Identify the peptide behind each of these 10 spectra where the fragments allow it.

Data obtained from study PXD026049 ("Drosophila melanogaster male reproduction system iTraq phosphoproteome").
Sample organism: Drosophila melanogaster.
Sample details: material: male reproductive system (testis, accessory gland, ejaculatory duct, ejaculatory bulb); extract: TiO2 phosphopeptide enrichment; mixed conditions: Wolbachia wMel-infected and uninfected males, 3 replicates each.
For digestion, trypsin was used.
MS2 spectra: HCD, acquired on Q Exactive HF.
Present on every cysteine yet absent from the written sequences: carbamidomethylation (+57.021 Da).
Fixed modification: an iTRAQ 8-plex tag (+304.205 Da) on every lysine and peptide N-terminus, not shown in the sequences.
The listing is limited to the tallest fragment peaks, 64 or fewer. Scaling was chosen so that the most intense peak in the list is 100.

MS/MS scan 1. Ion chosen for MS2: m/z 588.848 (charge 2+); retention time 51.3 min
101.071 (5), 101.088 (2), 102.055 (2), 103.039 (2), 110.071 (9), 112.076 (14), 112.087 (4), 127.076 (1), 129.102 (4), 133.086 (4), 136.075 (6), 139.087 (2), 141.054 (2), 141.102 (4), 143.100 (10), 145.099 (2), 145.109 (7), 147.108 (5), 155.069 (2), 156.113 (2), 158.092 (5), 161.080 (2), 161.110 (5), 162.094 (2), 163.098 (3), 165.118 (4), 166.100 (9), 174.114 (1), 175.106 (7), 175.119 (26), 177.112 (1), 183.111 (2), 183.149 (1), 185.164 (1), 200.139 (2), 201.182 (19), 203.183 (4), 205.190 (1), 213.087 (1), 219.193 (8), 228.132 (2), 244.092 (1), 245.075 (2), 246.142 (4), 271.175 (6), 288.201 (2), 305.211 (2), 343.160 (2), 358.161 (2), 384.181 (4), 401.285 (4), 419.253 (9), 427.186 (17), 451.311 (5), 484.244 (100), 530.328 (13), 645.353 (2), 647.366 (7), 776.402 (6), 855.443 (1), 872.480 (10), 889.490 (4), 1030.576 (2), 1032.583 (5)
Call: NLDELIR
Match probability: 60%
Competing matches: NIDELLR (35%)
The I/L forms fit the peaks equally well.
Peak assignments, assuming the first: immonium E (102.055); immonium R-17 (112.087); y(1)-17 (158.092); y(1) (175.119); y(2)-17 (271.175); y(2) (288.201); intact tag (305.211); LDE internal (358.161); y(3) (401.285); b(1) (419.253); y(4) (530.328); y(5) (645.353); b(3) (647.366); b(4) (776.402); b(5) (889.490)

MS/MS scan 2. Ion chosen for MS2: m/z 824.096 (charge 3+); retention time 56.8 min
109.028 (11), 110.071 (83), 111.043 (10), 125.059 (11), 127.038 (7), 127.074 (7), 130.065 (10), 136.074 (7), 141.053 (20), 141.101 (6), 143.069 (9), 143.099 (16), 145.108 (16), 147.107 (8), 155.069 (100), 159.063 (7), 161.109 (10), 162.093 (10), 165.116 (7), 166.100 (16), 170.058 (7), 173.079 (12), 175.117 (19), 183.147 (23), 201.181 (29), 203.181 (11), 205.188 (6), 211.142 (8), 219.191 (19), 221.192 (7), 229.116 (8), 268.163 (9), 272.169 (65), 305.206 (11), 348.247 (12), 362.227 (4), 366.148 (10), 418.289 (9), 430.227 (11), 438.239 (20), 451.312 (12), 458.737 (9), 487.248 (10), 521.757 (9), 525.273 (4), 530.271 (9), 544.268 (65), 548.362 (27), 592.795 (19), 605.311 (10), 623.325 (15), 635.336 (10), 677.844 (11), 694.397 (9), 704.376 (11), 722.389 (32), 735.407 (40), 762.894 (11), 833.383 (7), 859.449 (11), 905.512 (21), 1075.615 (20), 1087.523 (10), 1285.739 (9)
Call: GSSSVHGGNPLGLGLPLSPS[Phospho]PR
Match probability: 95%
Cleavages seen: 13 of 21; Taxon: Drosophila melanogaster
Peak assignments: immonium H (110.071); y(1) (175.117); PL-28 internal (183.147); PL internal (211.142); PLG internal (268.163); y(2) (272.169); b(1) (362.227); HGGN internal (366.148); b(6)^2 (430.227); y(4)-98 (438.239); b(7)^2 (458.737); b(8)^2 (487.248); y(5)-98 (525.273); b(9)^2 (544.268); b(10)^2 (592.795); b(4)-18 (605.311); b(4) (623.325); y(12)-17^2 (635.336); b(12)^2 (677.844); a(5) (694.397); b(5)-18 (704.376); b(5) (722.389); y(7)-98 (735.407); b(14)^2 (762.894); y(7) (833.383); b(6) (859.449); y(9)-98 (905.512); y(11)-98 (1075.615); b(9) (1087.523); y(13)-98 (1285.739)

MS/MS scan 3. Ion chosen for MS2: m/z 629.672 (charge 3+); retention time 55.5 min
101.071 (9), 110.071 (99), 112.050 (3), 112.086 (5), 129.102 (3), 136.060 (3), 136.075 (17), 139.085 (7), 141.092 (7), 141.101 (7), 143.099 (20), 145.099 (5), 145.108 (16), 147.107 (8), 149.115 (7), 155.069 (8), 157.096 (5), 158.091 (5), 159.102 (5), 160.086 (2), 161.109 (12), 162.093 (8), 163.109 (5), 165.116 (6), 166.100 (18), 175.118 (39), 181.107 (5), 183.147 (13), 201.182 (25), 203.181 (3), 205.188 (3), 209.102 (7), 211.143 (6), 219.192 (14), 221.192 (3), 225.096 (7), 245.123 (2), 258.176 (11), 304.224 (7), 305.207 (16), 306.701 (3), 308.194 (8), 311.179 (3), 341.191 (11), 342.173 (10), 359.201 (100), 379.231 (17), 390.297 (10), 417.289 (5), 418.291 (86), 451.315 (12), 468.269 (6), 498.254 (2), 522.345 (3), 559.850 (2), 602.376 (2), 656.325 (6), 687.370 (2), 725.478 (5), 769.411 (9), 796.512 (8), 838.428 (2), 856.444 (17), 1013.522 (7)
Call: LPPLAHSIS[Phospho]IDPSR
Match probability: 95%
Cleavages seen: 5 of 13; Taxon: Drosophila melanogaster
Peak assignments: immonium H (110.071); immonium R-17 (112.086); y(1)-17 (158.091); y(1) (175.118); AH-28 internal (181.107); PL-28 internal (183.147); AH internal (209.102); PL internal (211.143); HS internal (225.096); y(2)-17 (245.123); intact tag (305.207); PPL internal (308.194); y(3)-18 (341.191); y(3)-17 (342.173); y(3) (359.201); PPLA internal (379.231); a(1) (390.297); b(1) (418.291); y(6)-98 (656.325); b(4) (725.478); y(7)-98 (769.411); b(5) (796.512); y(8)-98 (856.444)

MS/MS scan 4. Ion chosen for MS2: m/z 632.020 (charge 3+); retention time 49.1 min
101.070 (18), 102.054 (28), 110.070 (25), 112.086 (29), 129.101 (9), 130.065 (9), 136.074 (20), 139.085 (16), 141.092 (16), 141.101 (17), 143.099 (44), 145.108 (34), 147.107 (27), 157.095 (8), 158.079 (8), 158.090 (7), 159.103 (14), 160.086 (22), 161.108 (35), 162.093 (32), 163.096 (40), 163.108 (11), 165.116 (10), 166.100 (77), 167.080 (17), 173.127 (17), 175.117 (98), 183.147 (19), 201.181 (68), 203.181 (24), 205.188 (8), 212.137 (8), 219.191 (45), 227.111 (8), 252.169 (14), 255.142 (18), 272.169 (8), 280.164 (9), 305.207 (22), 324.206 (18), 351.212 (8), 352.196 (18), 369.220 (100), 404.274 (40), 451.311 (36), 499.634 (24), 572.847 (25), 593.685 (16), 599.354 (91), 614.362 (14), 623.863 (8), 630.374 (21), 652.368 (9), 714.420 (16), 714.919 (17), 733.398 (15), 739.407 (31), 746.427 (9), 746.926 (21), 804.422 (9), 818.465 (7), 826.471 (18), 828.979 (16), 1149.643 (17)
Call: VSRPLSISTLS[Phospho]PPR
Match probability: 75%
Competing matches: VSRPLSIST[Phospho]LSPPR (25%)
The fragments leave the site open.
Peak assignments, assuming the first: immonium R-17 (112.086); y(1)-17 (158.090); y(1) (175.117); y(2)-17 (255.142); y(2) (272.169); intact tag (305.207); b(3)^2 (324.206); y(3)-18 (351.212); y(3)-17 (352.196); y(3) (369.220); b(1) (404.274); b(8)^2 (572.847); prec-98^3 (599.354); b(9)-18^2 (614.362); b(3)-17 (630.374); y(6)-98 (652.368); b(11)-98^2 (714.420); b(11)-98^2 13C (714.919); y(7)-98 (739.407); y(11)-98 (1149.643)

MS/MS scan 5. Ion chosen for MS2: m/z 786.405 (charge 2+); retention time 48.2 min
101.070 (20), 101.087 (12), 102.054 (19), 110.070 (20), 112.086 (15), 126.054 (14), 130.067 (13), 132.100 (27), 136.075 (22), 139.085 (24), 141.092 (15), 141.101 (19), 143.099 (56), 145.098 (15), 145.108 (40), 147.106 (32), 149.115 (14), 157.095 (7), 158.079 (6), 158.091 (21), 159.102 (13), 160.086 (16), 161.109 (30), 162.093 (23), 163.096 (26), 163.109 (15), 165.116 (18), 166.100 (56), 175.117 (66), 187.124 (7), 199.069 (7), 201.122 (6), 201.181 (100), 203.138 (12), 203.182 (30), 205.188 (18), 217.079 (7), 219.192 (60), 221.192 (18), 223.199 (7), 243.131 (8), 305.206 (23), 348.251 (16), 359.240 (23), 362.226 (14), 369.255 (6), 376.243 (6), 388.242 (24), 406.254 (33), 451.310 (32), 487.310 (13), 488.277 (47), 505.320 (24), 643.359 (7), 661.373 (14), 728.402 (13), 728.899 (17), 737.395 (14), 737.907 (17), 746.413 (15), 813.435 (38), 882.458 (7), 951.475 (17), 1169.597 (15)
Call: TVSS[Phospho]PLDEALR
Match probability: 95%
Cleavages seen: 6 of 10; Taxon: Drosophila melanogaster
Peak assignments: immonium E (102.054); immonium R-17 (112.086); y(1)-17 (158.091); y(1) (175.117); y(3) (359.240); b(1) (406.254); b(2)-18 (487.310); y(4) (488.277); b(2) (505.320); b(4)-98 (661.373); prec-98^2 (737.395); y(7) (813.435); y(8)-98 (882.458); b(6)-18 (951.475)

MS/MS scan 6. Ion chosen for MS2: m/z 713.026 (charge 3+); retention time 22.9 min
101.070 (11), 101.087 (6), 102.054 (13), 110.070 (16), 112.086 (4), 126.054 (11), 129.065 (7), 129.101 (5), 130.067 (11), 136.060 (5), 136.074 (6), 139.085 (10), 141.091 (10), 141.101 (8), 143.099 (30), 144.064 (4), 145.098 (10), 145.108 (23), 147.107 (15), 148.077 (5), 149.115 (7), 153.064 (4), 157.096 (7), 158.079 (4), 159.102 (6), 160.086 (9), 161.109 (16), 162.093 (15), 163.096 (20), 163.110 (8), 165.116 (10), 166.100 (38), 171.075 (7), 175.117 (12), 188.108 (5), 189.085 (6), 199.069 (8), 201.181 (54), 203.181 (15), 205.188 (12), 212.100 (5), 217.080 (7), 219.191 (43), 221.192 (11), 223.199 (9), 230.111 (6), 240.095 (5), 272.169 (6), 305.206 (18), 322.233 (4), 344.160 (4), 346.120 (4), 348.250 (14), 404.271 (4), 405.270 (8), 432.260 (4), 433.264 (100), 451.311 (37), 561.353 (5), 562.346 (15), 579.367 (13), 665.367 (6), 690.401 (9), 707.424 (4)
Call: QPS[Phospho]LSEESSTQQK
Match probability: 40%
Competing matches: QPSLS[Phospho]EESSTQQK (20%); QPSLSEESS[Phospho]TQQK (10%); QPSLSEES[Phospho]STQQK (10%); anything else (20%)
The fragments leave the site open.
Taxon: Drosophila melanogaster
Peak assignments, assuming the first: immonium Q (101.070); immonium E (102.054); a(1) (405.270); b(1) (433.264); y(1) (451.311); y(2)-17 (562.346); y(2) (579.367); y(3)-17 (690.401); y(3) (707.424)

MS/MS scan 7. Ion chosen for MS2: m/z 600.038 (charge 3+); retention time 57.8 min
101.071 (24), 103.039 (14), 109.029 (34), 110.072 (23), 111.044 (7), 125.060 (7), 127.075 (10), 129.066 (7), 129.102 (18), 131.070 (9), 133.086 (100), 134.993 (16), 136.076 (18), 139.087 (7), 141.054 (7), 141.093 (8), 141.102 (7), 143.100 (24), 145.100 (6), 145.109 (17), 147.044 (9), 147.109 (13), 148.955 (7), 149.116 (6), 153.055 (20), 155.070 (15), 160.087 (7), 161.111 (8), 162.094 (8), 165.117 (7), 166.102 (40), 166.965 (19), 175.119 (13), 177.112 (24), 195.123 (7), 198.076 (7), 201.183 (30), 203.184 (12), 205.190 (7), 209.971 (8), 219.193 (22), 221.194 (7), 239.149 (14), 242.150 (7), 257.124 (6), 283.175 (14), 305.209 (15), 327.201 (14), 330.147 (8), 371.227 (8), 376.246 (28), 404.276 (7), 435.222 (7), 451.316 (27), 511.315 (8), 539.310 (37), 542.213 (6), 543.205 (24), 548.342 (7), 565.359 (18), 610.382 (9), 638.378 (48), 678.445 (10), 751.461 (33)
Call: AYVLLQQLNK
Match probability: 99%
Cleavages seen: 7 of 9
Peak assignments: immonium Q (101.071); immonium Y (136.076); intact tag (305.209); b(1) (376.246); y(1) (451.316); a(2) (511.315); b(2) (539.310); y(2) (565.359); a(3) (610.382); b(3) (638.378); y(3) (678.445); b(4) (751.461)

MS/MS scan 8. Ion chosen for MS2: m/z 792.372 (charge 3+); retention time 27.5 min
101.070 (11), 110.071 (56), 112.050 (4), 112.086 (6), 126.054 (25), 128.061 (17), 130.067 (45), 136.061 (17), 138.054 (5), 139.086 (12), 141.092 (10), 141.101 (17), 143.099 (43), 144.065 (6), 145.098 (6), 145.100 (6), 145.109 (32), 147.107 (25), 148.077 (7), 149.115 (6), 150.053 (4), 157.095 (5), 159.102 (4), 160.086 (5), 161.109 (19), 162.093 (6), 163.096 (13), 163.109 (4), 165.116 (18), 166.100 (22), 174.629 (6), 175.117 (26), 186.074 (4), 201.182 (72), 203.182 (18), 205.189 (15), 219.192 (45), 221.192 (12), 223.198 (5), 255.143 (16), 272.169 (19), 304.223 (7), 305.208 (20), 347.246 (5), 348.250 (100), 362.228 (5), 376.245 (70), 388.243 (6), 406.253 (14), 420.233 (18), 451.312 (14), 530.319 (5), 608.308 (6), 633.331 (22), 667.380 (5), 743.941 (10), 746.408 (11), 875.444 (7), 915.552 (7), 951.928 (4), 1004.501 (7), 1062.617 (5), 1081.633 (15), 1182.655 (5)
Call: APGHQQSGS[Phospho]HEELPTYPR
Match probability: 60%
Competing matches: APGHQQS[Phospho]GSHEELPTYPR (35%)
The fragments leave the site open.
Taxon: Drosophila melanogaster
Peak assignments, assuming the first: immonium Q (101.070); immonium H (110.071); immonium R-17 (112.086); y(1) (175.117); y(2)-17 (255.143); y(2) (272.169); intact tag (305.208); a(1) (348.250); b(1) (376.245); b(3) (530.319); y(5) (633.331); b(4) (667.380); y(6) (746.408); y(7) (875.444); y(16)^2 (951.928); y(8) (1004.501)

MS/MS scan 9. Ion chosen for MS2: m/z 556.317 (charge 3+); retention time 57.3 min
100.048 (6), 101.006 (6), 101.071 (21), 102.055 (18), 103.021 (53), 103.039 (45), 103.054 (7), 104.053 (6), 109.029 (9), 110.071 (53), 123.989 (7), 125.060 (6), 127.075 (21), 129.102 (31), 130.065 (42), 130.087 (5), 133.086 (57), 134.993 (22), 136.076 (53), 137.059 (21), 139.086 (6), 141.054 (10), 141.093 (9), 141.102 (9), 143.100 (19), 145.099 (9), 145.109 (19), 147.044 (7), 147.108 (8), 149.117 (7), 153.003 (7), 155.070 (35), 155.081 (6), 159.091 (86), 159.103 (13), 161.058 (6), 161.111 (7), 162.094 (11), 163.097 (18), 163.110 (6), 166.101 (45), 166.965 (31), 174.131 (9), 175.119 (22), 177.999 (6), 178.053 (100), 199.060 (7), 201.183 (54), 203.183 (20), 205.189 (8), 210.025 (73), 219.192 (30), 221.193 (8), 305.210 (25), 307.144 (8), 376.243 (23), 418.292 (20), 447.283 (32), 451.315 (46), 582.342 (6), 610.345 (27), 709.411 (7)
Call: AAYVWSSFK
Match probability: 95%
Cleavages seen: 5 of 8; Taxon: Drosophila melanogaster
Peak assignments: immonium Y (136.076); immonium W (159.091); intact tag (305.210); b(1) (376.243); b(2) (447.283); y(1) (451.315); b(3) (610.345); b(4) (709.411)

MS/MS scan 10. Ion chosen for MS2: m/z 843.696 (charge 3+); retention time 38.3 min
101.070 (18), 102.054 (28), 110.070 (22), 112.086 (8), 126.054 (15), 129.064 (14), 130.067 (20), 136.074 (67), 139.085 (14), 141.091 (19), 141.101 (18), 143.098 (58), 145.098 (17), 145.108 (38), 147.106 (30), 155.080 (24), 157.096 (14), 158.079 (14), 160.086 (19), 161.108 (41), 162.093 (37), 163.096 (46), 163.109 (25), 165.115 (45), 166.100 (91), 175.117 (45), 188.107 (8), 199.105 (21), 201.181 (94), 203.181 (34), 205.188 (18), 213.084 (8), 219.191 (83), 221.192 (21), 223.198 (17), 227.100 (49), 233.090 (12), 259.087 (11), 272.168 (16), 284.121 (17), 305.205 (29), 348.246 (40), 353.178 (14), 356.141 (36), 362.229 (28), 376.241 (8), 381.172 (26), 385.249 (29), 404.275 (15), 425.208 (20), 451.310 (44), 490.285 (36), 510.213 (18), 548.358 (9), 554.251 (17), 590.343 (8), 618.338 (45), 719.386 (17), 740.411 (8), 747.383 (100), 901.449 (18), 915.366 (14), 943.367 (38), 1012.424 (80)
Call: GQQEPGPEEYPS[Phospho]YEEYSR
Match probability: 85%
Competing matches: anything else (15%)
Cleavages seen: 8 of 17; Taxon: Drosophila melanogaster
Peak assignments: immonium Q (101.070); immonium E (102.054); immonium R-17 (112.086); immonium Y (136.074); y(1) (175.117); EPG internal (284.121); PEE internal (356.141); b(1) (362.229); EPGP internal (381.172); y(3) (425.208); b(2) (490.285); PGPEE internal (510.213); y(4) (554.251); a(3) (590.343); b(3) (618.338); a(4) (719.386); b(4) (747.383); b(6) (901.449); y(7)-98 (915.366); y(8)-98 (1012.424)